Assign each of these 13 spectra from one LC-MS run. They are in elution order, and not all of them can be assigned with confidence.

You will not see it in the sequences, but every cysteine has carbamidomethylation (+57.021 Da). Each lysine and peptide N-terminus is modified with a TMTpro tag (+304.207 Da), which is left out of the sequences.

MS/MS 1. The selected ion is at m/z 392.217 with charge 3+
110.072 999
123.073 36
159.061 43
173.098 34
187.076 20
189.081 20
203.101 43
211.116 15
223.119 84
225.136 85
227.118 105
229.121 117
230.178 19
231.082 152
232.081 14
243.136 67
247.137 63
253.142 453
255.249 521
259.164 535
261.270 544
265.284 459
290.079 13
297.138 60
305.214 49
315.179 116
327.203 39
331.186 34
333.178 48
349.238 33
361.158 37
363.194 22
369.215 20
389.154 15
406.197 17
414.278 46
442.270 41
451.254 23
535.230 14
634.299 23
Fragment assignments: nothing assigned
Proposed peptide: unidentified
Observed mass: 1173.629 Da

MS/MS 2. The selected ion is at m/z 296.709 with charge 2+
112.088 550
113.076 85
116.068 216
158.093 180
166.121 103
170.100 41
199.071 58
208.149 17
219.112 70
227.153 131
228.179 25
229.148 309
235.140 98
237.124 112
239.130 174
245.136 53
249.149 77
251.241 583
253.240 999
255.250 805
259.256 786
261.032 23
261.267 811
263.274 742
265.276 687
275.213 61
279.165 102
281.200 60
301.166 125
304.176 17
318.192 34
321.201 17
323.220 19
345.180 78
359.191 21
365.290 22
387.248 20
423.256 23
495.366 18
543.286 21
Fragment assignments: nothing assigned
Proposed peptide: unknown
Observed mass: 591.403 Da

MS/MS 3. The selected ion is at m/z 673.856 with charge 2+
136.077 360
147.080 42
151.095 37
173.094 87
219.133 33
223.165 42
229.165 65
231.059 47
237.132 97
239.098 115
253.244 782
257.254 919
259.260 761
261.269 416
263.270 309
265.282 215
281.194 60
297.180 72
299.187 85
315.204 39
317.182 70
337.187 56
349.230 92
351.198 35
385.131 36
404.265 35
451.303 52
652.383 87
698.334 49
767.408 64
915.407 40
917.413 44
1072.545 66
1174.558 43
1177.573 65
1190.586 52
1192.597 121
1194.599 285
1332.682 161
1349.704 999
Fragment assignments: nothing assigned
Proposed peptide: not identified
Observed mass: 1345.697 Da

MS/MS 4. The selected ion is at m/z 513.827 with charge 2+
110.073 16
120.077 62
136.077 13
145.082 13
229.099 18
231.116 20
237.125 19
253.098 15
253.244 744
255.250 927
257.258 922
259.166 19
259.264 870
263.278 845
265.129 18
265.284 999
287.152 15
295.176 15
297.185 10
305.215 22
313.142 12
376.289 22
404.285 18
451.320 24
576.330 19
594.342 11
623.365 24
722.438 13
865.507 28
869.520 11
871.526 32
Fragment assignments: nothing assigned
Proposed peptide: none found
Observed mass: 1025.639 Da

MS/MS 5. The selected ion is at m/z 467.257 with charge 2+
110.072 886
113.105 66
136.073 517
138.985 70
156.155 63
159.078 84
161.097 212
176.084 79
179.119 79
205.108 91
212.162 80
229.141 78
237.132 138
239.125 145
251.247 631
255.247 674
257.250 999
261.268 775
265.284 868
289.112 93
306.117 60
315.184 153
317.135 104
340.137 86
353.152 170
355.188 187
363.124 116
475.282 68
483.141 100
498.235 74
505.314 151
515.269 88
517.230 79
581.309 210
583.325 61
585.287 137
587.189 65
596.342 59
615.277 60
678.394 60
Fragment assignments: nothing assigned
Proposed peptide: no reliable match
Observed mass: 932.499 Da

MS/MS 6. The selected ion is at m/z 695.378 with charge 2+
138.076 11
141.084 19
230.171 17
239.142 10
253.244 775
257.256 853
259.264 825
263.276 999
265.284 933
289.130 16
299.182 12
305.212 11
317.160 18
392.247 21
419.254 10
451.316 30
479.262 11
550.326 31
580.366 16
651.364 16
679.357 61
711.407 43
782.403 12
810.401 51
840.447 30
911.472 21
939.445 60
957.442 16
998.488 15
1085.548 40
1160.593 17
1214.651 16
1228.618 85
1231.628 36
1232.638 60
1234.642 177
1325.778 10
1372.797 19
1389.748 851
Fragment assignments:
1389.748 precursor
679.357 b4
939.445 b6
810.401 b5
711.407 y3
550.326 b3
840.447 y4
451.316 y1
911.472 y5
392.247 b1
580.366 y2
651.364 a4
782.403 a5
Proposed peptide: SSAEMEK
Assignment confidence: 90%
Runners-up: n/a
Elemental formula: C46[13C]14H102N10[15N]4O20S
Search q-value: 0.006
Observed mass: 1388.741 Da

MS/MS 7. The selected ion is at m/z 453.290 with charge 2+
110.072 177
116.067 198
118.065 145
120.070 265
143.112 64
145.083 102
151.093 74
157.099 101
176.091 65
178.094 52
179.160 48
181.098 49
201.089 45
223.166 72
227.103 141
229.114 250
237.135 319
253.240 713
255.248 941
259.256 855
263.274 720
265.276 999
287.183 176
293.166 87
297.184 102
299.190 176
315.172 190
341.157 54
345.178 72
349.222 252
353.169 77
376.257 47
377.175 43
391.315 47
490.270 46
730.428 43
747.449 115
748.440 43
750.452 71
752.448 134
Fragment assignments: nothing assigned
Proposed peptide: no reliable match
Observed mass: 904.565 Da

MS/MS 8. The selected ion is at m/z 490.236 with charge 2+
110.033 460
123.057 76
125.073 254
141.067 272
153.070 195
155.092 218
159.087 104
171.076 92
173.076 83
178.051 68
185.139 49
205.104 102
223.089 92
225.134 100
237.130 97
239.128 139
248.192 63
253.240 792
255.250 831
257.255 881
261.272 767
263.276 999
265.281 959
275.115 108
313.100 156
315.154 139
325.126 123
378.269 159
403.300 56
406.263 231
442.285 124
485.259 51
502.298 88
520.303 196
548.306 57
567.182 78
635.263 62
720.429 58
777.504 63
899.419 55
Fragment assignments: nothing assigned
Proposed peptide: unassigned
Observed mass: 978.457 Da

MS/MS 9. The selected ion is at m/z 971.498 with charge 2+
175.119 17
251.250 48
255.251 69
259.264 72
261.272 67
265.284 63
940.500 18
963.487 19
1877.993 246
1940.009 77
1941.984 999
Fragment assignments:
1941.984 precursor
175.119 y1
Proposed peptide: INGTVTENM(+15.99)SLTDAR
Assignment confidence: 60%
Runners-up: n/a
Observed mass: 1940.981 Da

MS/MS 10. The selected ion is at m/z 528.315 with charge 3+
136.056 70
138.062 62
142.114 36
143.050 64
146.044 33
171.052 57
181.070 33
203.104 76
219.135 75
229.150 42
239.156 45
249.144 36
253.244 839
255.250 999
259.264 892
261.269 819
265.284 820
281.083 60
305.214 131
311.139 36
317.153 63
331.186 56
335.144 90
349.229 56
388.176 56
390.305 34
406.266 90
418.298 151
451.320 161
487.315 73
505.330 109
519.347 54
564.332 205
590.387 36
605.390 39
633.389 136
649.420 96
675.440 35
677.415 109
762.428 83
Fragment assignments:
451.320 y1
418.298 b1
633.389 b3
305.214 whole tag
505.330 b2
762.428 b4
487.315 b2-18
605.390 a3
675.440 y3-17
390.305 a1
Proposed peptide: LSQEEQLK
Assignment confidence: 80%
Runners-up: n/a
Observed mass: 1581.923 Da

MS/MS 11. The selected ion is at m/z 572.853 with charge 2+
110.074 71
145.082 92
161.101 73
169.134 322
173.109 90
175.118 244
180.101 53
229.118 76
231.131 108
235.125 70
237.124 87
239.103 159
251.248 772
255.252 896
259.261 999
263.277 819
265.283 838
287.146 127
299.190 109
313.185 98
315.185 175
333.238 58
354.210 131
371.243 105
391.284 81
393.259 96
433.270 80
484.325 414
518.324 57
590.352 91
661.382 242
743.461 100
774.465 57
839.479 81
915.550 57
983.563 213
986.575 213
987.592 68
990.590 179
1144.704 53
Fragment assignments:
484.325 y4
175.118 y1
661.382 b4
354.210 y3-17
371.243 y3
774.465 b5
1144.704 precursor
Proposed peptide: GEGLLPVR
Assignment confidence: 50%
Runners-up: n/a
Observed mass: 1143.691 Da

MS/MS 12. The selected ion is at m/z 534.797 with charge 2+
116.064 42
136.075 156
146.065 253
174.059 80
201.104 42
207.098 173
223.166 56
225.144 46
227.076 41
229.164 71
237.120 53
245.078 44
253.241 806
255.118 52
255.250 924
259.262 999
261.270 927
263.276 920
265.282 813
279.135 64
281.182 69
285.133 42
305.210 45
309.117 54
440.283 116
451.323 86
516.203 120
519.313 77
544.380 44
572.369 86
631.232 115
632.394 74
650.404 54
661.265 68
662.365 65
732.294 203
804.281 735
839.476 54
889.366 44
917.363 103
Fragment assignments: nothing assigned
Proposed peptide: unidentified
Observed mass: 1067.579 Da

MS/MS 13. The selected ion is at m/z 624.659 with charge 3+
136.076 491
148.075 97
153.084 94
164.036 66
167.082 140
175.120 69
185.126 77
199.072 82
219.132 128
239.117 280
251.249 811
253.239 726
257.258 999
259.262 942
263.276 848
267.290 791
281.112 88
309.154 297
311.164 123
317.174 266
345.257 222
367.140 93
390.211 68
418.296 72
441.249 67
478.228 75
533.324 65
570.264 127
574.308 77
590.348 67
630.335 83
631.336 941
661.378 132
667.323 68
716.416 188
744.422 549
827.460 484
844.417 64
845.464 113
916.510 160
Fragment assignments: nothing assigned
Proposed peptide: not identified
Observed mass: 1870.955 Da

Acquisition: Species sampled: Cricetulus griseus. Sample conditions: run type: fraction series; strain: CHO-K1 GS; material: cells; extract: tryptic peptides, high pH reversed-phase fraction; fraction: fraction 2. Proteins were cut into peptides with trypsin. The mass spectrometer used for acquisition was timsTOF Pro.